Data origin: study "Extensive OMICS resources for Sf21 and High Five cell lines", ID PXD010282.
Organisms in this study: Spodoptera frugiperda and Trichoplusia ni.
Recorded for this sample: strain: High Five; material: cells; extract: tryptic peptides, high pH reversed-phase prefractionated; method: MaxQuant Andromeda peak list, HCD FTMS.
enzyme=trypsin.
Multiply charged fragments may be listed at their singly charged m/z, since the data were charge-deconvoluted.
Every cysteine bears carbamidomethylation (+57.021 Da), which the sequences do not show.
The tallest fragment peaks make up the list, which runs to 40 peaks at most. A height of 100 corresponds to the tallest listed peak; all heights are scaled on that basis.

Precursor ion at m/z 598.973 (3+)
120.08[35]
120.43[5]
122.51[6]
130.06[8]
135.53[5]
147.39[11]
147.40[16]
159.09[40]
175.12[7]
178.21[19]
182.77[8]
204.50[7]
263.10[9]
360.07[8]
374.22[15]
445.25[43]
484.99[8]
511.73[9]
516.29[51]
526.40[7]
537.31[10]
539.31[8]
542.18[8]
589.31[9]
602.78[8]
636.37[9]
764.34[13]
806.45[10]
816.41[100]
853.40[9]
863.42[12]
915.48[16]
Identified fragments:
159.09  imm. W
175.12  y1
374.22  y4
445.25  y5
516.29  y6
764.34  b7-NH3
816.41  y9
915.48  y10
Suggested sequence: QSPLHM[Oxidation]AVVGGWAAGAAR
Conf.: 90%
Alternatives: nothing close
Modifications: oxidation on M6 | Chemical formula: C78H123N25O22S | Calculated mass: 1793.8995 Da | Backbone bonds with an ion: 6 of 17 | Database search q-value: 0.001 | Protein match: Uncharacterized protein LOC113500911 (LOC113500911, A0A7E5WAG9) | Taxon: Trichoplusia ni | Neutral mass: 1793.897 Da | Order not fixed by the main ion series: Q1-V8, G10-W12, G15-A17